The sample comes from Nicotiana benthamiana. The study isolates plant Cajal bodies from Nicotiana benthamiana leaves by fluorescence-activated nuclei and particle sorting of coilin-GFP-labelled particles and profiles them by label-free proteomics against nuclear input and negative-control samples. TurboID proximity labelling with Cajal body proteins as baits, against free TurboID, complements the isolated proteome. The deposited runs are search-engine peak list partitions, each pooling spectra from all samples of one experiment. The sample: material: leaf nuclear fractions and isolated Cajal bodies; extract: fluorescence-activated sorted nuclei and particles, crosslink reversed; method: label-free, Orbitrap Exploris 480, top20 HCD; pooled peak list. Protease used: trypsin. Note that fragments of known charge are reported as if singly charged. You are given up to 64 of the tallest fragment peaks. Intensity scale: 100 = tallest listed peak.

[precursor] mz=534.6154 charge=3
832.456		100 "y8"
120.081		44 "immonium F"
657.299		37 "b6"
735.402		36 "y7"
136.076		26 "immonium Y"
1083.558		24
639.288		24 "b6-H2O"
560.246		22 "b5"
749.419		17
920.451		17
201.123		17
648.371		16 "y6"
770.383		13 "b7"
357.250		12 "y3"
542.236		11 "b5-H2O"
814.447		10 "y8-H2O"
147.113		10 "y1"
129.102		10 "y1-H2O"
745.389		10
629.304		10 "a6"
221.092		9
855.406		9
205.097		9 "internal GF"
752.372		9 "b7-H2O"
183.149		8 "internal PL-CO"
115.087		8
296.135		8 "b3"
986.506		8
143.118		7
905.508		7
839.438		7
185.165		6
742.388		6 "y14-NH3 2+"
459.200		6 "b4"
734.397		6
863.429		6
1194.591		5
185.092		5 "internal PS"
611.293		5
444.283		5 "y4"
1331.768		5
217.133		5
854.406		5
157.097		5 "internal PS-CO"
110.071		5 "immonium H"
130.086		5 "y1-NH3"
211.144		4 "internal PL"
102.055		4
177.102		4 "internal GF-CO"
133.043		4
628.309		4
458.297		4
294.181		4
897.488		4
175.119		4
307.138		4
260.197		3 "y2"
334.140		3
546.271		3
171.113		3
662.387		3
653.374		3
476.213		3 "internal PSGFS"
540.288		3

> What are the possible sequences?
TGHYTPLPSGFSPLK (99%)

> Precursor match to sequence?
With a calculated m/z of 534.6156, the error comes to -0.4 ppm.